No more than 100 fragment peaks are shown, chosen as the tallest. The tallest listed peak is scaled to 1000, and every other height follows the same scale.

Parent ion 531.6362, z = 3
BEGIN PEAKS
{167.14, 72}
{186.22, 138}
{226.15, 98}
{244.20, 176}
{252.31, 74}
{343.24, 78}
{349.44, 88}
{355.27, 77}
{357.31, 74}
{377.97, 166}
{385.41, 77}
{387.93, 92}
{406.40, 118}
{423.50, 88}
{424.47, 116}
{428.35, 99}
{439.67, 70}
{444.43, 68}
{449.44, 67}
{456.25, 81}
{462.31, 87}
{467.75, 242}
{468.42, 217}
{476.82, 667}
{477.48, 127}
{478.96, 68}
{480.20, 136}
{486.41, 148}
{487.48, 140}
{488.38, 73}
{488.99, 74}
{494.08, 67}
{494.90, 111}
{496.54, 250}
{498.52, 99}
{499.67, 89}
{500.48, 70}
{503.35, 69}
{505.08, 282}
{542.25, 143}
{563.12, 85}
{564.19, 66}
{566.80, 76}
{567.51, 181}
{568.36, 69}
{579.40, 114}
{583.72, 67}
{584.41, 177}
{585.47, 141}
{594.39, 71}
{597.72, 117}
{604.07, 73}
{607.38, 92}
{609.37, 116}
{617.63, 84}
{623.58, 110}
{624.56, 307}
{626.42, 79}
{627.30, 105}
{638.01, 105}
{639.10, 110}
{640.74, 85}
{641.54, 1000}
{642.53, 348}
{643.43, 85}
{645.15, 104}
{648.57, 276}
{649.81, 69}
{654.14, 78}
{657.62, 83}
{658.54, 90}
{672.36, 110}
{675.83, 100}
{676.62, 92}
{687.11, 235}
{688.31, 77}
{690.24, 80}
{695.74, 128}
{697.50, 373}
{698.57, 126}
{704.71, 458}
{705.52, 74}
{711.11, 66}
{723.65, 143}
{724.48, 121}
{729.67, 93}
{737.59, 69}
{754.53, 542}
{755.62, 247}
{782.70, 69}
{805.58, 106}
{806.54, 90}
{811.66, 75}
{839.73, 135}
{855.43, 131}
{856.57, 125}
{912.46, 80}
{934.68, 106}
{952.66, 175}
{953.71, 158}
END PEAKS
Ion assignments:
- y2 +PK, 244.20
- y4 +NK, 486.41
- y6 +PN, 697.50
- y6(2+), 349.44
- y7 +G, 754.53
- y7(2+), 377.97
- y9 +PT, 952.66
- y9(2+), 476.82
- y13(2+), 704.71
- b1 +(+57.02)-K, 186.22
- b5, 641.54
- b3 or y8(2+), 428.35
- b5 iso1, 642.53
- y6 iso1, 698.57
- y7 iso1, 755.62
Sequences that fit:
  (+57.02)-KIENVPTGPNNKPK	0.45
  K(+57.02)IENVPTGPNNKPK	0.25
The doubt is over which residue is modified.

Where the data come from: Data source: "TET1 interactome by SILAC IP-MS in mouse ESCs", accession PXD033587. The biological material was derived from Mus musculus. The study asks whether TET1 has catalytic activity-independent functions at bivalent genes in mouse embryonic stem cells by mapping its protein interactome. FLAG-tagged TET1 immunoprecipitates were compared with empty-vector immunoprecipitates by SILAC, in two label-swapped biological replicates. Protease used: trypsin. Fragment spectra were generated by CID and measured on LTQ Orbitrap Velos. Fragment tolerance: 0.5 m/z.